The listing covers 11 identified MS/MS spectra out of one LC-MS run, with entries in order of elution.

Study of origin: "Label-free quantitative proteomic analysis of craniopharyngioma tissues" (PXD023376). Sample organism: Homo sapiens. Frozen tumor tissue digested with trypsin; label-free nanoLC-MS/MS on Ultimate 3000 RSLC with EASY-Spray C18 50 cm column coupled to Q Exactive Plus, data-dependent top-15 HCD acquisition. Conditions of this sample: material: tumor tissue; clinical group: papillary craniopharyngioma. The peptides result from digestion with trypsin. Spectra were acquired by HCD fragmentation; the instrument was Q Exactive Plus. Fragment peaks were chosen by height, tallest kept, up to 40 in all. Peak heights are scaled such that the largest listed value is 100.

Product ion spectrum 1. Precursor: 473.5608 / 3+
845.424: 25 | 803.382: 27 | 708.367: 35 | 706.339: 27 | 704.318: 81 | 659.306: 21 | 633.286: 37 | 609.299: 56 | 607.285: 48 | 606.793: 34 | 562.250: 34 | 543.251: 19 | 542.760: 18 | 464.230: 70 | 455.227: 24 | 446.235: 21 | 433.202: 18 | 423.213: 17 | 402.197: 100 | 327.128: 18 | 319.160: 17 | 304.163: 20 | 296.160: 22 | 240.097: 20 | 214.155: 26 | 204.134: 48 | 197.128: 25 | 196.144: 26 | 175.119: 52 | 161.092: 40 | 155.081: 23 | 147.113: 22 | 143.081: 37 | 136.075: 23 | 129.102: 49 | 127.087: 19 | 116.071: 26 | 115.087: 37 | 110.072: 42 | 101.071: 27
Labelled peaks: 101.071 imm(Q); 110.072 imm(H); 136.075 imm(Y); 161.092 a2; 175.119 y1; 423.213 y7 2+; 446.235 y4; 542.760 y9-H2O 2+; 543.251 y9-NH3 2+; 606.793 y10-H2O 2+; 607.285 y10-NH3 2+; 609.299 y5; 659.306 y11 2+; 708.367 y6; 845.424 y7
Candidate peptides: {"TSQQEHVYEAAR": "99%"}
Elemental formula: C59H91N19O22
Precursor mass error: +1.4 ppm
Matched intensity: 36%
Protein match: V-set and immunoglobulin domain-containing protein 4 (VSIG4, Q9Y279)
Location: 310-321
Species: Homo sapiens
Order not fixed by the main ion series: S2-E5, E9-A11

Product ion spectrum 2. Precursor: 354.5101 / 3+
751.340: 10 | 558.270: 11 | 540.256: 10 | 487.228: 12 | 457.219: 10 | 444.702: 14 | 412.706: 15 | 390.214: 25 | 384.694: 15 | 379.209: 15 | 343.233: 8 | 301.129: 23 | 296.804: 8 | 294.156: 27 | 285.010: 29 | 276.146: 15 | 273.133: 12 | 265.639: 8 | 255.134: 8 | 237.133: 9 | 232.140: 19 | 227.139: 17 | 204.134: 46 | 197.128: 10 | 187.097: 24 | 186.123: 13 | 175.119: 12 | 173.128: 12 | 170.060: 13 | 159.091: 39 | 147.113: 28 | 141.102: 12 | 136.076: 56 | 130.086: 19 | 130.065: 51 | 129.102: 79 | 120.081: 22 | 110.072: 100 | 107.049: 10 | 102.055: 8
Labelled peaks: 110.072 imm(H); 129.102 a2; 130.086 y1-NH3; 136.076 imm(Y); 147.113 y1; 159.091 imm(W); 186.123 y2-H2O; 187.097 y3-NH3 2+; 204.134 y2; 237.133 int(VH); 273.133 int(HY-CO); 276.146 b3-H2O; 294.156 b3; 301.129 int(HY); 390.214 y3; 444.702 y7-NH3 2+; 457.219 b4; 487.228 y4-NH3; 540.256 b5-H2O; 558.270 b5; 751.340 y6-NH3
Candidate peptides: {"GVHYTNWGK": "99%"}
Elemental formula: C49H68N14O13
Precursor mass error: -0.5 ppm
Matched intensity: 67%
Protein match: Macrophage mannose receptor 1 (MRC1, P22897)
Location: 1027-1035
Species: Homo sapiens
Order not fixed by the main ion series: G1-H3

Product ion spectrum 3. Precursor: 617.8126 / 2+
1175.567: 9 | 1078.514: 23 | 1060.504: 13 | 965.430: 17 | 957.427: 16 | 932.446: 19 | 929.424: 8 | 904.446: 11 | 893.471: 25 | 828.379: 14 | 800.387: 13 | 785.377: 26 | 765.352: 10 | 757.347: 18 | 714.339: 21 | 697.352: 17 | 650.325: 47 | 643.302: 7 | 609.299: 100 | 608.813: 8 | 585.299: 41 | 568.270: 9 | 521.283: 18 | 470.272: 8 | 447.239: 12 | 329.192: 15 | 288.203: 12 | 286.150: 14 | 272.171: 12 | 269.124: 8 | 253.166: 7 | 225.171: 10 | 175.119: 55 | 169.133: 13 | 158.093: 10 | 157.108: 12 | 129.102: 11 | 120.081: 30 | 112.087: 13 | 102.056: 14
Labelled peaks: 102.056 imm(E); 112.087 imm(R-NH3); 120.081 imm(F); 157.108 y1-H2O; 158.093 y1-NH3; 175.119 y1; 253.166 b2-NH3; 286.150 y2-NH3; 470.272 b4; 521.283 y4; 568.270 b5-NH3; 585.299 b5; 609.299 parent-NH3 2+; 650.325 y5; 714.339 b6; 765.352 y6; 785.377 b7; 904.446 a8; 932.446 b8; 965.430 y8; 1060.504 b9; 1078.514 y9
Candidate peptides: {"RLAEDEAFQR": "99%"}
Elemental formula: C52H83N17O18
Precursor mass error: +0.4 ppm
Matched intensity: 70%
Protein match: Plectin (PLEC, Q15149)
Location: 2005-2014
Species: Homo sapiens
Order not fixed by the main ion series: A3-E4

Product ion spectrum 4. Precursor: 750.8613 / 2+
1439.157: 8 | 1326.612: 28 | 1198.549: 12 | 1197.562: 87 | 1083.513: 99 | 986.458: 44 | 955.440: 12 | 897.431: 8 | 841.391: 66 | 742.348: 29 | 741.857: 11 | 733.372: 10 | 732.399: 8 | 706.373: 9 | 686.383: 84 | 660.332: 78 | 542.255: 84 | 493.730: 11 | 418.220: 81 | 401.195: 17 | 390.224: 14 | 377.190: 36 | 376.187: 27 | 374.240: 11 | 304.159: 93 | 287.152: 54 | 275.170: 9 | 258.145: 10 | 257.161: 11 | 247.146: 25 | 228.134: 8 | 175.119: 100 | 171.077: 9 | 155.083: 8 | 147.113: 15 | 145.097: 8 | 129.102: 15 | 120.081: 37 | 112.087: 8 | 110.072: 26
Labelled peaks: 112.087 imm(R-NH3); 120.081 imm(F); 155.083 int(PG); 175.119 y1; 228.134 int(NL); 287.152 b2-NH3; 304.159 y2; 390.224 a3; 401.195 b3-NH3; 418.220 b3; 493.730 y9 2+; 542.255 y10 2+; 660.332 y5; 741.857 parent-H2O 2+; 742.348 parent-NH3 2+; 841.391 b8; 955.440 b9; 986.458 y9; 1083.513 y10; 1197.562 b11; 1326.612 b12
Candidate peptides: {"FRNPPGGDNLEER": "99%"}
Elemental formula: C63H97N21O22
Precursor mass error: -2.4 ppm
Matched intensity: 74%
Protein match: Cell cycle control protein 50A (TMEM30A, Q9NV96)
Location: 214-226
Species: Homo sapiens
Order not fixed by the main ion series: F1-N3, P5-D8, L10-E11

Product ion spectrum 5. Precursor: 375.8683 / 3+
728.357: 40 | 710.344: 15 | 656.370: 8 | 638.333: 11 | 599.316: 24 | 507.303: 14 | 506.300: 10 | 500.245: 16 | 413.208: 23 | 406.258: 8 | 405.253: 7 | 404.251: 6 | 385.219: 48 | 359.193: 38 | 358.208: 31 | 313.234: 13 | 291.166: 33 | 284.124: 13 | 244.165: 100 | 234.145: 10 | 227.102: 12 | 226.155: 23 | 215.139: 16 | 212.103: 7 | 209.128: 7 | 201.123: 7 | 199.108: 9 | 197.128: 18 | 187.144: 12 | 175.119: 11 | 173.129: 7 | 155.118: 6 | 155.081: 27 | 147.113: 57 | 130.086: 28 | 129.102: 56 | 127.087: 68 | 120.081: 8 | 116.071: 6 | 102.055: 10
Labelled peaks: 102.055 imm(E); 127.087 a2; 129.102 y1-H2O; 130.086 y1-NH3; 147.113 y1; 155.081 b2; 226.155 y2-H2O; 244.165 y2; 284.124 b3; 359.193 y3; 385.219 int(DIR); 500.245 int(DIRD)
Candidate peptides: {"GPEVDIRDPK": "98%"}
Elemental formula: C48H80N14O17
Precursor mass error: +0.4 ppm
Matched intensity: 56%
Protein match: Neuroblast differentiation-associated protein AHNAK (AHNAK, Q09666)
Location: 4624-4633
Species: Homo sapiens
Order not fixed by the main ion series: G1-P2, V4-R7

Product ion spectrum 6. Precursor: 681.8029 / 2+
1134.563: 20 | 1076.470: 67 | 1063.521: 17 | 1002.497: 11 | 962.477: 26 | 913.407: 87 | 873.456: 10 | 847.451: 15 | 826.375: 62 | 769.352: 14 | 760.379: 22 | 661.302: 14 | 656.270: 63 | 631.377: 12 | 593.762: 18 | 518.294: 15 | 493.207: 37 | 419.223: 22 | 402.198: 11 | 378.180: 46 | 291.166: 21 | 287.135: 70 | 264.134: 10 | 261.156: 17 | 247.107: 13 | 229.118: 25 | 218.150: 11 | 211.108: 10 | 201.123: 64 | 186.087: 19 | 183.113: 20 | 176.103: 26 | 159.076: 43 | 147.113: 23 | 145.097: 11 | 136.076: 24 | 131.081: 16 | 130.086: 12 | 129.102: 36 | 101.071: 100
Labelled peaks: 101.071 imm(Q); 129.102 y1-H2O; 130.086 y1-NH3; 131.081 a2; 136.076 imm(Y); 147.113 y1; 159.076 b2; 186.087 int(GQ); 201.123 y2-NH3; 218.150 y2; 287.135 b3; 378.180 y3; 493.207 y4; 593.762 y10-H2O 2+; 656.270 y5; 769.352 y6; 826.375 y7; 913.407 y8; 1076.470 y9
Candidate peptides: {"TGQYSGIYDC[Carbamidomethyl]AK": "99%"}
Elemental formula: C58H87N15O21S
Precursor mass error: -0.7 ppm
Matched intensity: 70%
Protein match: Mitochondrial adenyl nucleotide antiporter SLC25A24 (SLC25A24, Q6NUK1)
Location: 321-332
Species: Homo sapiens
Order not fixed by the main ion series: T1-G2

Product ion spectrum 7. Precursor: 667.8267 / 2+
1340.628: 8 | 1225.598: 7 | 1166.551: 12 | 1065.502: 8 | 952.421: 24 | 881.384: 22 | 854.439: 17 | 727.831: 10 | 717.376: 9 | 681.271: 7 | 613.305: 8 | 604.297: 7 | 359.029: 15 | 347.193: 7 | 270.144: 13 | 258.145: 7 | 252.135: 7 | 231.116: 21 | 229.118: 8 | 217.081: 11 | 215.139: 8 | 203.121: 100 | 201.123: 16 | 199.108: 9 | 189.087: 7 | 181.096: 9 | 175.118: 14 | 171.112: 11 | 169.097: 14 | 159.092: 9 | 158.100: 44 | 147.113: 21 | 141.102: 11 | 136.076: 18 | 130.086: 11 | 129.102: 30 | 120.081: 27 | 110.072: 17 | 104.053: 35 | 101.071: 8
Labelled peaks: 104.053 imm(M); 129.102 y1-H2O; 130.086 y1-NH3; 141.102 a2; 147.113 y1; 169.097 b2; 252.135 b3-H2O; 270.144 b3; 681.271 y5; 881.384 y7; 952.421 y8; 1065.502 y9; 1166.551 y10
Candidate peptides: {"APTLASLENC[Carbamidomethyl]MK": "99%"}
Elemental formula: C55H95N15O19S2
Precursor mass error: +1.4 ppm
Matched intensity: 33%
Protein match: Translocation protein SEC63 homolog (SEC63, Q9UGP8)
Location: 357-368
Species: Homo sapiens
Order not fixed by the main ion series: A1-P2, S6-L7, E8-M11

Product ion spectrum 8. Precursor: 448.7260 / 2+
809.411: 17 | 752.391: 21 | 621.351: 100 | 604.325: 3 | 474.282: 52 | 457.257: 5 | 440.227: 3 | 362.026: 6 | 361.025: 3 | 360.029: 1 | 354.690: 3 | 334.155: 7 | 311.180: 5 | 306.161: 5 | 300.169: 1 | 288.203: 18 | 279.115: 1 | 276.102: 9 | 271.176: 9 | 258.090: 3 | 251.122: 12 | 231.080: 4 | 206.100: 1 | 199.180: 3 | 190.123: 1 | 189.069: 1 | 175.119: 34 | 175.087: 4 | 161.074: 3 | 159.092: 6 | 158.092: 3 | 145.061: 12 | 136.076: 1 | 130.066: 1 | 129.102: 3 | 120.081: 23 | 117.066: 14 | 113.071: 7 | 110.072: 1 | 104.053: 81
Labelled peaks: 104.053 imm(M); 117.066 a2; 120.081 imm(F); 145.061 b2; 158.092 y1-NH3; 159.092 imm(W); 161.074 int(GM-CO); 175.119 y1; 189.069 int(GM); 251.122 int(MF-CO); 258.090 b3-H2O; 271.176 y2-NH3; 276.102 b3; 279.115 int(MF); 288.203 y2; 300.169 int(WL); 306.161 int(FW-CO); 311.180 y4 2+; 334.155 int(FW); 457.257 y3-NH3; 474.282 y3; 604.325 y4-NH3; 621.351 y4; 752.391 y5; 809.411 y6
Candidate peptides: {"SGMFWLR": "99%"}
Elemental formula: C42H61N11O9S
Precursor mass error: +0.0 ppm
Matched intensity: 91%
Protein match: Cytochrome b-c1 complex subunit 1, mitochondrial (UQCRC1, P31930)
Location: 473-479
Species: Homo sapiens
Order not fixed by the main ion series: none

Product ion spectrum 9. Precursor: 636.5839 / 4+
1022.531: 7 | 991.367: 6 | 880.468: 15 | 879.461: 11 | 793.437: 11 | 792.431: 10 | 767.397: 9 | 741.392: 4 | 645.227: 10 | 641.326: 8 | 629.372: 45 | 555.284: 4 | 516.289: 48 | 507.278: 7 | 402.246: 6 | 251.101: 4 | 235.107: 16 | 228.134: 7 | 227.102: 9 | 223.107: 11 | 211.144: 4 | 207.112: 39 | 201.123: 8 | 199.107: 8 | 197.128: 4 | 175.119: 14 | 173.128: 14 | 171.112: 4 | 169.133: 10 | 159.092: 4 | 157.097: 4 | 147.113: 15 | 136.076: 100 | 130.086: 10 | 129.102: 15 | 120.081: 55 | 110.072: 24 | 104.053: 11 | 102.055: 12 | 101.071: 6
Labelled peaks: 102.055 imm(E); 110.072 imm(H); 129.102 y1-H2O; 130.086 y1-NH3; 136.076 imm(Y); 147.113 y1; 207.112 a2; 235.107 b2; 555.284 y10 2+; 641.326 y5; 741.392 y20 3+; 767.397 y14 2+; 1022.531 y9
Candidate peptides: {"AYSPELIVHPVLDSPNAVHEVEK": "90%"}
Elemental formula: C115H179N29O36
Precursor mass error: -0.1 ppm
Matched intensity: 43%
Protein match: ATP-dependent (S)-NAD(P)H-hydrate dehydratase (NAXD, Q8IW45)
Location: 118-140
Species: Homo sapiens
Order not fixed by the main ion series: A1-Y2, P4-H9, P10-D13, P15-V18, H19-E22

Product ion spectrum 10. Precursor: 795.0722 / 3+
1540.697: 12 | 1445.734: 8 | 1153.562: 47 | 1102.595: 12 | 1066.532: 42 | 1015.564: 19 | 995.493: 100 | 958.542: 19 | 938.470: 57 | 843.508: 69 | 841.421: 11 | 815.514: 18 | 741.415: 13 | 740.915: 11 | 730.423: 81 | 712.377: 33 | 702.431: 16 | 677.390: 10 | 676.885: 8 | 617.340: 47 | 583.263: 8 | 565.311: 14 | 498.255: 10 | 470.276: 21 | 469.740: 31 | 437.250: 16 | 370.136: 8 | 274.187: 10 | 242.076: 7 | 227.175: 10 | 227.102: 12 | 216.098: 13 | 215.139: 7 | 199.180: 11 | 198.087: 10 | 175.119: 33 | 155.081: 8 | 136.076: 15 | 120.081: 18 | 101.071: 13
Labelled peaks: 101.071 imm(Q); 120.081 imm(F); 136.076 imm(Y); 155.081 int(GP); 175.119 y1; 198.087 int(SQ-H2O); 199.180 int(LI-CO); 216.098 int(SQ); 227.102 int(PE); 227.175 int(LI); 274.187 y2; 437.250 y3; 469.740 y7 2+; 470.276 b4; 498.255 y8 2+; 565.311 y4; 617.340 b5; 702.431 a6; 712.377 y5; 730.423 b6; 815.514 a7; 841.421 y6; 843.508 b7; 938.470 y7; 958.542 b8; 995.493 y8; 1015.564 b9; 1066.532 y9; 1102.595 b10; 1153.562 y10; 1445.734 b14; 1540.697 y14
Candidate peptides: {"RDVVFLIDGSQSAGPEFQYVR": "99%"}
Elemental formula: C107H163N29O33
Precursor mass error: -0.9 ppm
Matched intensity: 92%
Protein match: Collagen alpha-3(VI) chain (COL6A3, P12111)
Location: 1232-1252
Species: Homo sapiens
Order not fixed by the main ion series: R1-V4

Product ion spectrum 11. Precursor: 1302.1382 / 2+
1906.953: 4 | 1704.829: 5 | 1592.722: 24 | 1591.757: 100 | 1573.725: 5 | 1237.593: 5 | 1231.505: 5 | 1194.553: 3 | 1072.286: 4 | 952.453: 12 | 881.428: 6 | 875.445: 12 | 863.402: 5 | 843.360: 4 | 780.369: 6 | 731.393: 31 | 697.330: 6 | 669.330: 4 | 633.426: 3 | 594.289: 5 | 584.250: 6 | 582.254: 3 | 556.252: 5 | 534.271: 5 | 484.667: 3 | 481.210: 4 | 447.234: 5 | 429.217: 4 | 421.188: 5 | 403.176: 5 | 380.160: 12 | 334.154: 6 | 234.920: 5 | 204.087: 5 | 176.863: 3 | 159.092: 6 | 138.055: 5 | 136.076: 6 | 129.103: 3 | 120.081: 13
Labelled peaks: 120.081 imm(F); 129.103 y1-H2O; 136.076 imm(Y); 159.092 imm(W); 334.154 int(FW); 380.160 b3-H2O; 403.176 int(SFW-H2O); 421.188 int(SFW); 534.271 int(SFWL); 556.252 a4; 584.250 b4; 697.330 b5; 731.393 y7; 780.369 b6-H2O; 875.445 y9; 881.428 b7-H2O; 1237.593 y12; 1573.725 y15-H2O; 1591.757 y15; 1704.829 y16; 1906.953 y18
Candidate peptides: {"YSFWLTTIPEQSFQGSPSADTLK": "90%"}
Elemental formula: C120H175N27O38
Precursor mass error: +1.0 ppm
Matched intensity: 71%
Protein match: Collagen alpha-2(IV) chain (COL4A2, P08572)
Location: 1672-1694
Species: Homo sapiens
Order not fixed by the main ion series: Y1-W4, P9-Q11, S12-Q14, G15-S16, P17-K23